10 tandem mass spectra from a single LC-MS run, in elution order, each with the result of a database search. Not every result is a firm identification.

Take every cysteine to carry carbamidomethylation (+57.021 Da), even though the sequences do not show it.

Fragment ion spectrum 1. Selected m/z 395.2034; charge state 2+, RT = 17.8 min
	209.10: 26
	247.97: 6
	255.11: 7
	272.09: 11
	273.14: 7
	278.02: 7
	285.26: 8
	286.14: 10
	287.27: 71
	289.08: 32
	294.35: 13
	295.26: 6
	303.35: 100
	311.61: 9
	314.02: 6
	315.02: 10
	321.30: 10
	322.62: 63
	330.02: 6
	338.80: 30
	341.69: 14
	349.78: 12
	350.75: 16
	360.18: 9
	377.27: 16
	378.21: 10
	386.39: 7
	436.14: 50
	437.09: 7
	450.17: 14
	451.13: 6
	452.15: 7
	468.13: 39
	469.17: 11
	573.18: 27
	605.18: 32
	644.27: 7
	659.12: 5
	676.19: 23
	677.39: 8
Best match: no peptide assigned

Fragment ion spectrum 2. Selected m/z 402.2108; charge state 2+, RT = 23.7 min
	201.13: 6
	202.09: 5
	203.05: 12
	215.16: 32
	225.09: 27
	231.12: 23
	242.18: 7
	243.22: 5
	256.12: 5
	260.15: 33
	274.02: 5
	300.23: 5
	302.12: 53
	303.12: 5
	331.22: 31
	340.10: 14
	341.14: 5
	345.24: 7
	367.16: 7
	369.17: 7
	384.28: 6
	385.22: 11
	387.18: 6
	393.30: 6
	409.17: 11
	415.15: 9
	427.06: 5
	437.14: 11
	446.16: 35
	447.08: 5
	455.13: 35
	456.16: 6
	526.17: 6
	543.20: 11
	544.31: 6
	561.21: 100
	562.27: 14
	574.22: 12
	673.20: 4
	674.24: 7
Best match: ELDDAIK [95%]
Assignments: a2 (215.16) | b2-H2O (225.09) | y2-H2O (242.18) | y2 (260.15) | y3 (331.22) | b3-H2O (340.10) | y4 (446.16) | y4 isotope (447.08) | b4-H2O (455.13) | b4-H2O isotope (456.16) | b5-H2O (526.17) | y5-H2O (543.20) | y5 (561.21) | y5 isotope (562.27) | y6 (674.24)

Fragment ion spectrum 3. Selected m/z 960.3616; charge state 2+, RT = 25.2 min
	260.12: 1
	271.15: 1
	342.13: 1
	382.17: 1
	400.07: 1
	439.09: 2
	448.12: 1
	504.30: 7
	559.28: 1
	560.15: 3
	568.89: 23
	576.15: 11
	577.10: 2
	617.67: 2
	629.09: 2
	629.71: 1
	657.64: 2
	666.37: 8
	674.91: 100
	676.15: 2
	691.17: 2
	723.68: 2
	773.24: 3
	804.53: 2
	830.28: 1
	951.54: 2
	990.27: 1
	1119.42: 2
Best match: unknown

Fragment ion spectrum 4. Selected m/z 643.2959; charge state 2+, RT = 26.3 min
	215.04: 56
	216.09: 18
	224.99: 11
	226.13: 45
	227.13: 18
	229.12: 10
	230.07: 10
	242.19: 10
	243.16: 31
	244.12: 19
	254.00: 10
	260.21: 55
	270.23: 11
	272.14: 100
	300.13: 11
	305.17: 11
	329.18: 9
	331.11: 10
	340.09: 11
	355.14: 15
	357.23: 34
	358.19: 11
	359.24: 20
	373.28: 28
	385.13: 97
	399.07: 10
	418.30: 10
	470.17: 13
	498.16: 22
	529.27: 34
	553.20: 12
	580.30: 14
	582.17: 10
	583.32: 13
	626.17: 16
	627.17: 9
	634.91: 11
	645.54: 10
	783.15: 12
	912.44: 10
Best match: no confident match

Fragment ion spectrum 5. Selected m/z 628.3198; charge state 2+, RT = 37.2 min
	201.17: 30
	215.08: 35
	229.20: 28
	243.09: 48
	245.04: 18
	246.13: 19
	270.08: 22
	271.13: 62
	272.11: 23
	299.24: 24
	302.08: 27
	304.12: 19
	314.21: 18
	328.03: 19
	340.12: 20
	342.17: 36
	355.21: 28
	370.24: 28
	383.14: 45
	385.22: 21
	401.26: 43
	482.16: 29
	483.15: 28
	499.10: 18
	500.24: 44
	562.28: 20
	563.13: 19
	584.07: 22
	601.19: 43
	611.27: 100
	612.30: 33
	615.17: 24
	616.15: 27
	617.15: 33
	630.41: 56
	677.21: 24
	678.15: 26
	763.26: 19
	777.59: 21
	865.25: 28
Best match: not identified

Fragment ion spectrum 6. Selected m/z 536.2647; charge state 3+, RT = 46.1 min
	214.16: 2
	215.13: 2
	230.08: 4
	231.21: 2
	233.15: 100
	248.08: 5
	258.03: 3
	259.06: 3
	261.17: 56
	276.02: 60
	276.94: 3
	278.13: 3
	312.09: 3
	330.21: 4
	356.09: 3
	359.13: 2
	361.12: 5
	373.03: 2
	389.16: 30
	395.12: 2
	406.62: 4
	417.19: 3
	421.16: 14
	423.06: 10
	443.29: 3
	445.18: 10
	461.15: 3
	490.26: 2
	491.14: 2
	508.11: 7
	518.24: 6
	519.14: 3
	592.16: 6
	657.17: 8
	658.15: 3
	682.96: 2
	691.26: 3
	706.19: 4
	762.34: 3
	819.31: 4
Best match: QIPEEFTAVMDQAK [80%]; else another sequence or form [20%]
Assignments: a2 (214.16) | b7++ or y8-H2O++ (423.06) | y4 (461.15) | y5 (592.16) | y6 (691.26) | y7 (762.34)

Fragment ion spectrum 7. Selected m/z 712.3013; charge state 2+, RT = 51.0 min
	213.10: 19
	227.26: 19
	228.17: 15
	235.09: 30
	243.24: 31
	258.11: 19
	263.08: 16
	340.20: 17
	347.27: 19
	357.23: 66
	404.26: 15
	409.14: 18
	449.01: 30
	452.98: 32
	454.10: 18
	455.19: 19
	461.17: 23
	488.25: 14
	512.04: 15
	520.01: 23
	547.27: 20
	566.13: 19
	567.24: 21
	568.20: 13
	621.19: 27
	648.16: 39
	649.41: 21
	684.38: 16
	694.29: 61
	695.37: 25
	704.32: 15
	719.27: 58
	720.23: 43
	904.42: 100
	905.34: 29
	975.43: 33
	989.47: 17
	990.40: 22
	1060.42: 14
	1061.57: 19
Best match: unidentified

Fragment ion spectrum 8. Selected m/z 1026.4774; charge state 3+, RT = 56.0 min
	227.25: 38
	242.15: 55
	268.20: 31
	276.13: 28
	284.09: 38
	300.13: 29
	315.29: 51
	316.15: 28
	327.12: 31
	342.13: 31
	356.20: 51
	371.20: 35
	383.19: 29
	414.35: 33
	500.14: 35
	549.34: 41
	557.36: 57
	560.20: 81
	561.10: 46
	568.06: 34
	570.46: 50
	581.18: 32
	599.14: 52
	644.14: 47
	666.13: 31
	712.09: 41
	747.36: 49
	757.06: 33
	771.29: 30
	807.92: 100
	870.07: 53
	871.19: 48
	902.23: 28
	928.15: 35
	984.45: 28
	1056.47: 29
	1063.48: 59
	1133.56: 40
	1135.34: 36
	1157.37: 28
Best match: no confident match

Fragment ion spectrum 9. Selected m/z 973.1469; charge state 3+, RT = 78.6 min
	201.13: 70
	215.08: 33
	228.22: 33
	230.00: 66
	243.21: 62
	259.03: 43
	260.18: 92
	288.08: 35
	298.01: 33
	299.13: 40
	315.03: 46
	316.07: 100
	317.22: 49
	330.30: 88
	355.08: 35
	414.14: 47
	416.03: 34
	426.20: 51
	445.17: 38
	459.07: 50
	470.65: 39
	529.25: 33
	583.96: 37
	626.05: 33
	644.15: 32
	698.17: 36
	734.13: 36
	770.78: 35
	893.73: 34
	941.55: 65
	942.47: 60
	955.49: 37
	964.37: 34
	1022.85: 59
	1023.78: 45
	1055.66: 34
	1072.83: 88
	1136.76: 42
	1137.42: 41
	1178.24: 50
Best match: no reliable match

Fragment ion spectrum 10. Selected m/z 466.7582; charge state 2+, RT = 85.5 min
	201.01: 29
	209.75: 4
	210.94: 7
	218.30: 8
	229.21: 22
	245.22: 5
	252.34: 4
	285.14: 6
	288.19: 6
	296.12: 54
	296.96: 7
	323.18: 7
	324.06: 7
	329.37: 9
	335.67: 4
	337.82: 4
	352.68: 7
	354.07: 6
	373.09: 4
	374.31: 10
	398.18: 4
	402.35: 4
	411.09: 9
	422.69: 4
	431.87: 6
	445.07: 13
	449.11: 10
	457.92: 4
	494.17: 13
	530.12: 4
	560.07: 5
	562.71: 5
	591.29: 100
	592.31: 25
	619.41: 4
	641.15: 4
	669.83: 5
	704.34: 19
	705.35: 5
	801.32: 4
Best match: no confident match

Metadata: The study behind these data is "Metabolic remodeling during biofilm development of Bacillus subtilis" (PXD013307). The sample was sourced from Bacillus subtilis subsp. subtilis NCIB 3610 = ATCC 6051 = DSM 10. Recorded for this sample: strain: NCIB 3610; material: pellicle biofilm cells; time: 32 h. Digested with trypsin. Tandem mass spectra were obtained by HCD. Fragment m/z values are accurate only to about 0.5.